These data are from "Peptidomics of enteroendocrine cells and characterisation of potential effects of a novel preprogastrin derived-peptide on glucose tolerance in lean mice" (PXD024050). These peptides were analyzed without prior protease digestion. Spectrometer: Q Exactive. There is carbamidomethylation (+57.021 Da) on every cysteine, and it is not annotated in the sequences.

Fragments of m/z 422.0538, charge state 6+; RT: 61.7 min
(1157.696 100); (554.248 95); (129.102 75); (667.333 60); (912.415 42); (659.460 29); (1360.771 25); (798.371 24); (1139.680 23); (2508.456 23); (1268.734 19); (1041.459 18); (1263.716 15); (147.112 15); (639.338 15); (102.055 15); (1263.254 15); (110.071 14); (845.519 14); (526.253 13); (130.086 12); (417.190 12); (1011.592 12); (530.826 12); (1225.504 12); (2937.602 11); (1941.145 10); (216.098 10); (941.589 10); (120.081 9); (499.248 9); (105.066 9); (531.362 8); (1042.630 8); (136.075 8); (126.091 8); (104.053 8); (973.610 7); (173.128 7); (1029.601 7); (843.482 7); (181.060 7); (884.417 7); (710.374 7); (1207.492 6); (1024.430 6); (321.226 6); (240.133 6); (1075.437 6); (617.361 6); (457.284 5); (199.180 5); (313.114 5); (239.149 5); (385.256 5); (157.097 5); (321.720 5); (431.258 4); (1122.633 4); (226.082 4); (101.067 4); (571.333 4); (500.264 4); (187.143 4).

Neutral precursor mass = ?
2526.279 Da. Working: subtract the proton mass 1.00728 from the m/z, then multiply by 6.

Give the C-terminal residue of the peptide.
K (lysine).

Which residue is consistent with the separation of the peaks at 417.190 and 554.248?
The residue mass of histidine (H) is 137.059, which matches the gap of 137.058.

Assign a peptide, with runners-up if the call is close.
- RMEHIMNENSQPSKADKKQKK [near certain]

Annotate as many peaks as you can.
102.055 imm(E), 104.053 imm(M), 110.071 imm(H), 129.102 y1-H2O, 130.086 y1-NH3, 147.112 y1, 216.098 int. SQ, 321.720 y5-NH3++, 385.256 y3-H2O, 417.190 b3, 499.248 int. PSKAD, 526.253 a4, 530.826 y9++, 531.362 y4, 554.248 b4, 639.338 a5, 659.460 y5, 667.333 b5, 798.371 b6, 845.519 y7, 884.417 a7, 912.415 b7, 973.610 y8, 1024.430 b8-NH3, 1041.459 b8, 1042.630 y9-H2O, 1139.680 y10-H2O, 1157.696 y10, 1225.504 b10-NH3, 1268.734 y11-NH3

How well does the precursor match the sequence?
Calculated m/z: 422.0539; error: -0.1 ppm.